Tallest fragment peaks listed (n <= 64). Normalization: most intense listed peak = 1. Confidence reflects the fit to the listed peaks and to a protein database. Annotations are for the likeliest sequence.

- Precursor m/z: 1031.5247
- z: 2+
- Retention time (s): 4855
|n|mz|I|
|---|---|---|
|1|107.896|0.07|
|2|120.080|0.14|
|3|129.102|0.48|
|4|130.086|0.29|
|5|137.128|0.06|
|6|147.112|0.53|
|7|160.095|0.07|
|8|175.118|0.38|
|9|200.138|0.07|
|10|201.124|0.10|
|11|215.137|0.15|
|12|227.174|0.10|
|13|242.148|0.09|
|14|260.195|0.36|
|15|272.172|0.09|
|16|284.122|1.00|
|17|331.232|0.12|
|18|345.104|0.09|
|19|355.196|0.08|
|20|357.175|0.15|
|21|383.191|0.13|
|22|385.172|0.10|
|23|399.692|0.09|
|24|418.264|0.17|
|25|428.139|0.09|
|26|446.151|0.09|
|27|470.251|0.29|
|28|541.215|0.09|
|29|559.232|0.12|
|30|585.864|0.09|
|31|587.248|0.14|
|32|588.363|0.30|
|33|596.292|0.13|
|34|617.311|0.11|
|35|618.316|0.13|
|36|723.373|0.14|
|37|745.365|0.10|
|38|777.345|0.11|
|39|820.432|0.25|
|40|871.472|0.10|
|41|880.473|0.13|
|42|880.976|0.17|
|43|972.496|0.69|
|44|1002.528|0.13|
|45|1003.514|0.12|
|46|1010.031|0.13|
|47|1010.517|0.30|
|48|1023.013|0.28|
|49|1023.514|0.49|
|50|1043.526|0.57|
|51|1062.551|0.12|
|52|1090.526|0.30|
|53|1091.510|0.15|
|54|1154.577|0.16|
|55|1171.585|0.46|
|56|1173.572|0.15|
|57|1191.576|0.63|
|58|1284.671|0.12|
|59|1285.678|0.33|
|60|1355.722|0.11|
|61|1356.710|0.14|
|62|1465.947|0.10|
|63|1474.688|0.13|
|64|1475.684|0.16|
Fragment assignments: imm(F) (120.080) | y1-H2O (129.102) | y1-NH3 (130.086) | y1 (147.112) | y2 (260.195) | int PAD (284.122) | y3 (331.232) | int ADVA (357.175) | int PADV (383.191) | int TPAD (385.172) | y4 (418.264) | b6 (587.248) | y6 (588.363) | b12++ (596.292) | y9 (871.472) | y18++ (880.473) | y18++ isotope (880.976) | precursor-NH3++ (1023.013) | precursor-NH3++ isotope (1023.514) | b11 (1090.526) | b12-H2O (1173.572) | b12 (1191.576) | b15 (1474.688) | b15 isotope (1475.684)
Top candidate: [Carbamyl]-SGDAGRLFGSVTPADVASAIK, 30%

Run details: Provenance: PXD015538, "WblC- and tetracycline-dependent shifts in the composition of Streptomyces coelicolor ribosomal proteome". The material is from Streptomyces coelicolor A3(2). Experimental condition: strain: A3(2); material: 70S ribosome fraction; genotype: wblC deletion mutant; treatment: tetracycline; dose: 0.25 µg/ml; time: 2 h. Cleavage enzyme: trypsin. The spectra come from Q Exactive, and fragmentation was by HCD.